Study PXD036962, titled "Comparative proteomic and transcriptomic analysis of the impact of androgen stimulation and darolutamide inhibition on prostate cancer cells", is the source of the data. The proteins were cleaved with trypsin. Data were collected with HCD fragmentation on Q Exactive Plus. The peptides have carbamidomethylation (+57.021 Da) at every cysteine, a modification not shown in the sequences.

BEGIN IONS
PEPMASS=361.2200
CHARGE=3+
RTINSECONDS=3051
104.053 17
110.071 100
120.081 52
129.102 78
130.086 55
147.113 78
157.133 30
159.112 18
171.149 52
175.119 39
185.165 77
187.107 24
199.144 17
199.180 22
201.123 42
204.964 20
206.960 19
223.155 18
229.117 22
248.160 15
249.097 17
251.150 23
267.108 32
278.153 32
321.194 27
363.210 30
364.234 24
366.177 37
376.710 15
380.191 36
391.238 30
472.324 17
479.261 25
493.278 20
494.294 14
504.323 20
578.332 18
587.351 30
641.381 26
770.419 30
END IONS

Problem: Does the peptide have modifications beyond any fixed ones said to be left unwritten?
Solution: No, none to report.

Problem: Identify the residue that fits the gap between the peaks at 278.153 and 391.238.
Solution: Gap 113.085: leucine or isoleucine (L/I), residue mass 113.084.

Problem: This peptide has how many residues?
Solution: It has 9 residues.

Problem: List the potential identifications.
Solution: {"IVVEHIIMK": "99%"}

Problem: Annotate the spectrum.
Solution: imm M = 104.053, imm H = 110.071, y1-H2O = 129.102, y1-NH3 = 130.086, y1 = 147.113, int(VV-CO) = 171.149, a2 = 185.165, int(VV) = 199.144, int(VE-CO) = 201.123, int(HI-CO) = 223.155, int(VE) = 229.117, int(EH-H2O) = 249.097, int(HI) = 251.150, int(EH) = 267.108, y2 = 278.153, y5++ = 321.194, int(HII) = 364.234, int(VEH) = 366.177, y6-H2O++ = 376.710, int(EHI) = 380.191, y3 = 391.238, int(VEHI) = 479.261, int(EHII) = 493.278, y4 = 504.323, b5 = 578.332, y5 = 641.381, y6 = 770.419

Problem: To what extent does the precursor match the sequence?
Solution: Theoretical m/z = 361.2195, thus error = +1.5 ppm.

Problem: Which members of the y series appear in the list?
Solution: y1, y2, y3, y4, y5 and y6.

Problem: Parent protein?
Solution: Transmembrane protein 33 (TMEM33, P57088), residues 213 to 221.